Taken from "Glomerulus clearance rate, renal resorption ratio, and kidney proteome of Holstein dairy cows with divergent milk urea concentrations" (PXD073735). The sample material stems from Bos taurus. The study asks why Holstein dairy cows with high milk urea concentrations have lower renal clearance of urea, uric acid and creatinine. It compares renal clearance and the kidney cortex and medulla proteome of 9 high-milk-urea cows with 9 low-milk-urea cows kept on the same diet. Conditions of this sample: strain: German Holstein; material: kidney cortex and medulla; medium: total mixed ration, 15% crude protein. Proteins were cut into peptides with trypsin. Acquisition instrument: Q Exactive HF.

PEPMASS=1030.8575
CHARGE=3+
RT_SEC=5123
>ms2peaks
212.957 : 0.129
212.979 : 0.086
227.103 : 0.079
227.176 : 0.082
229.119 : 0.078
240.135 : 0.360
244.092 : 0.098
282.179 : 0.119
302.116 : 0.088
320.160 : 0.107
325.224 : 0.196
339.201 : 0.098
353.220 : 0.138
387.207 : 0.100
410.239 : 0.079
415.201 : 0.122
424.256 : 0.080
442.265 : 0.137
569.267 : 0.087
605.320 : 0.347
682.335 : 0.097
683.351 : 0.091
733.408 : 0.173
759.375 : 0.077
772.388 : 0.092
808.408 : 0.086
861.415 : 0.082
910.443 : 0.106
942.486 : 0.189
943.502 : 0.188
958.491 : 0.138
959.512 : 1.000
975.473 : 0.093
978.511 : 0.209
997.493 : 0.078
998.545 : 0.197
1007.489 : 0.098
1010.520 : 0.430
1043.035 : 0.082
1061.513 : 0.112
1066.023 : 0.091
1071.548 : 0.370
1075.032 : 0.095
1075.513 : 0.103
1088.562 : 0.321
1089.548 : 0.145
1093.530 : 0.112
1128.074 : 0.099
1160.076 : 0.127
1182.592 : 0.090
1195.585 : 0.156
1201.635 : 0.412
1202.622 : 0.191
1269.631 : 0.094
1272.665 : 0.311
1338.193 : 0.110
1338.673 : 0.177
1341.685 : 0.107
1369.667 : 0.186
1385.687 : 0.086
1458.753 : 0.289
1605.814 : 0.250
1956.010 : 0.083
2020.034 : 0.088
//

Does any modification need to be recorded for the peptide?
Yes, specifically oxidation on M14.

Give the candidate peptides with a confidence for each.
{"APALGGSFAGLEPM(ox)GLFWALEPEKPFWR": "99%"}

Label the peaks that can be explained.
m/z 227.10: int(EP)
m/z 240.14: b3
m/z 282.18: int(PAL)
m/z 302.12: int(PM(ox)G)
m/z 325.22: a4
m/z 339.20: int(PALG)
m/z 353.22: b4
m/z 410.24: b5
m/z 415.20: int(PM(ox)GL)
m/z 605.32: y4
m/z 683.35: b8-H2O
m/z 733.41: y5
m/z 772.39: b9
m/z 942.49: b11
m/z 959.51: y7
m/z 978.51: y16-CH4SO^2
m/z 1010.52: y16^2
m/z 1043.04: y17-CH4SO^2
m/z 1066.02: y17-H2O^2
m/z 1071.55: b12
m/z 1075.03: y17^2
m/z 1088.56: y8
m/z 1160.08: y19^2
m/z 1195.59: y20^2
m/z 1201.64: y9
m/z 1272.67: y10
m/z 1369.67: y24^2
m/z 1458.75: y11
m/z 1605.81: y12
m/z 1956.01: y16-CH4SO
m/z 2020.03: y16

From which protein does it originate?
MGC160092 protein (MGC160092, A5PJL7), residues 65 to 92; it is shared, with other genes numbering 1.

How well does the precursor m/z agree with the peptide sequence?
Compared with the calculated m/z (1030.8564), the error amounts to +1.1 ppm.

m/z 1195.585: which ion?
The peak at m/z 1195.585 is y20^2: the last 20 residues (AGLEPMGLFWALEPEKPFWR), charge 2+.

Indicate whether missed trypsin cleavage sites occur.
Missed cleavages: none.